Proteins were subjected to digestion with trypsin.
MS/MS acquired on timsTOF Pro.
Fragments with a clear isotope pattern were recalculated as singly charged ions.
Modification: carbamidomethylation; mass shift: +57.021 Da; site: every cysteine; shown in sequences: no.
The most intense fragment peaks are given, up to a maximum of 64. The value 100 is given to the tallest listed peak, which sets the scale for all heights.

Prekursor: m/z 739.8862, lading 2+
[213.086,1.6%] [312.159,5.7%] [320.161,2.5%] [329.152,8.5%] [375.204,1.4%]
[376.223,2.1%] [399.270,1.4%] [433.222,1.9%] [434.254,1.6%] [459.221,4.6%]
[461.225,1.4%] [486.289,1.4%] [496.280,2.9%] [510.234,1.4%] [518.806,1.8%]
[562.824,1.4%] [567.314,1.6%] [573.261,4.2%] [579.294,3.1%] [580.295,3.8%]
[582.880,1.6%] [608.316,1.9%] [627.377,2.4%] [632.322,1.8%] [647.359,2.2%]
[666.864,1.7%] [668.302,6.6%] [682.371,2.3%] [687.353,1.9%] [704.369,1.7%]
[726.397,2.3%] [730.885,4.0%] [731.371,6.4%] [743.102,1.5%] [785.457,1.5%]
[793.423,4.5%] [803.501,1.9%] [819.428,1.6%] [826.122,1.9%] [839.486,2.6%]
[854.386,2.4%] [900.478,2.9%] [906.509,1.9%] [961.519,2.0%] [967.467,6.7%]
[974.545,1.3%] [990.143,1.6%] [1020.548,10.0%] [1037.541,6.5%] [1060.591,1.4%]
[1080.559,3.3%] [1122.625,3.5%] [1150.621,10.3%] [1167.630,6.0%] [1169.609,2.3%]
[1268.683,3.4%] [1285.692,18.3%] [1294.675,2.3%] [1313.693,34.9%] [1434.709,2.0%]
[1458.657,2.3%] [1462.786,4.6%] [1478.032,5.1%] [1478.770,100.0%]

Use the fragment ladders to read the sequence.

Precursor record: m/z 739.8862 | charge 2+ | neutral mass 1477.758 Da.

From a start of water plus a proton (19.018), the y ions read from the C-terminal end:
y2 329.152: +310.134 = a gap that fits F + Y (order open)
y4 579.294: +250.142 = a gap that fits H + L/I (order open)
y 793.423: +214.129 = a gap that fits L/I + T (order open)
y 906.509: +113.086 = L/I
y 1020.548: +114.039 = N
y 1167.630: +147.082 = F
Spacing between the final y ion and MH+: 311.14 = an unassigned stretch

b fragments, read from the N-terminus, starting with one proton (1.007):
b2 213.086: +212.079 = a gap that fits D + P (order open)
b3 312.159: +99.073 = V
b4 459.221: +147.062 = F
b5 573.261: +114.040 = N
b 900.478: +327.217 = an unassigned stretch
b 1037.541: +137.063 = H
b 1150.621: +113.080 = L/I
b 1313.693: +163.072 = Y
Remaining mass between the last b ion and MH+ - H2O: 147.06 = F

Partial sequence: (212.079 Da)VFNL(214.129 Da)HLYF. Any L could be I.

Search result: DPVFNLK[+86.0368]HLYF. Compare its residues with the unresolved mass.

- DP: calculated 212.080, observed 212.079
- K[+86.0368]: calculated 214.132, observed 214.129
Calculated mass 1477.761 Da; observed 1477.758 Da.

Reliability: 90%
Assignments: 1478.770 (prec); 1313.693 (b10); 1285.692 (a10); 1150.621 (b9); 1020.548 (y7); 329.152 (y2); 1037.541 (b8); 731.371 (prec-NH3++); 1167.630 (y8); 312.159 (b3); 459.221 (b4); 793.423 (y5); 573.261 (b5); 730.885 (prec-H2O++); 1122.625 (a9); 579.294 (y4); 900.478 (b7); 682.371 (y10++); 906.509 (y6); 213.086 (b2); 567.314 (b9-NH3++); 785.457 (int. PVFNLK[+86.0368]); 375.204 (int. FNL)